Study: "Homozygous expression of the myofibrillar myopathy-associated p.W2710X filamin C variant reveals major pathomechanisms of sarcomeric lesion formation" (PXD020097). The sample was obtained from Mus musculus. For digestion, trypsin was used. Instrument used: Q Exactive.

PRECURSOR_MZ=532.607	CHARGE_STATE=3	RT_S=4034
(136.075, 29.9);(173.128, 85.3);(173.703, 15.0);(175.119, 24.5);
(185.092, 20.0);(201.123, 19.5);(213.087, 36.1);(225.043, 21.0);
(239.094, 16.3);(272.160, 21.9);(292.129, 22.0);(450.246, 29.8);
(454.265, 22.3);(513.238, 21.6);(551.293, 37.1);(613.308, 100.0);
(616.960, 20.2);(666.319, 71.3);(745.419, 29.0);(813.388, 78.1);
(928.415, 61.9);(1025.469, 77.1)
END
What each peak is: 175.12 is y1 +R, 450.25 is y3 +QF, 613.31 is y4 +Y, 813.39 is y6 +AE, 928.42 is y7 +D, 1025.47 is y8 +P, 513.24 is y8++, 201.12 is b2 +TV, 454.27 is b5-H2O, 173.13 is a2, 185.09 is int(PD-CO), 213.09 is int(PD), 272.16 is int(TGL), 292.13 is int(YQ), 136.08 is imm(Y)
Potential peptides:
1. TVTGLVPDAEYQFR	99%
Mods: none; Chemical formula: C72H110N18O23; Protein's organism: Mus musculus; Specificity: one end was not made by the enzyme